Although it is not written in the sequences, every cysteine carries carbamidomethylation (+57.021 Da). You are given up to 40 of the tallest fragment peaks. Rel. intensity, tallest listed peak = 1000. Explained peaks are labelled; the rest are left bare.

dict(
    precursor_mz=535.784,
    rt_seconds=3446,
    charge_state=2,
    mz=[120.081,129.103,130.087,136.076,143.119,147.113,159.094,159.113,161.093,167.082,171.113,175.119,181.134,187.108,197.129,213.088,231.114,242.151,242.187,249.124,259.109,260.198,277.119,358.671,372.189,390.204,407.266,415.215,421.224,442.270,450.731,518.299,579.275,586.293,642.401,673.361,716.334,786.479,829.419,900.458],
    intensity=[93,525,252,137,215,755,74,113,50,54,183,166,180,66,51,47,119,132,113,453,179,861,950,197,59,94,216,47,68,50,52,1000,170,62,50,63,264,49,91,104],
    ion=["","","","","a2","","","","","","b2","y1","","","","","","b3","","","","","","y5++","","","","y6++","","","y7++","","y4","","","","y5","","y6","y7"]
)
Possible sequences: {"GLALHCMIR": 0.99}
PTMs: only the fixed ones
Formula: C45H79N15O11S2
Matched intensity: 19%
From protein: 1,4-alpha-glucan branching enzyme (A0A8R2GAR6)
Taxon: Bombyx mori
Order not fixed by the main ion series: G1-L2, C6-I8

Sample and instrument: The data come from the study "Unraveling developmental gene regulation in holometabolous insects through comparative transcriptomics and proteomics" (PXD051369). Source species: Bombyx mori. Sample details: material: whole animal; time: pupa, day 3 post-pupation; stage: pupa. Digested with trypsin. Instrument = Orbitrap Exploris 480; fragmentation = HCD.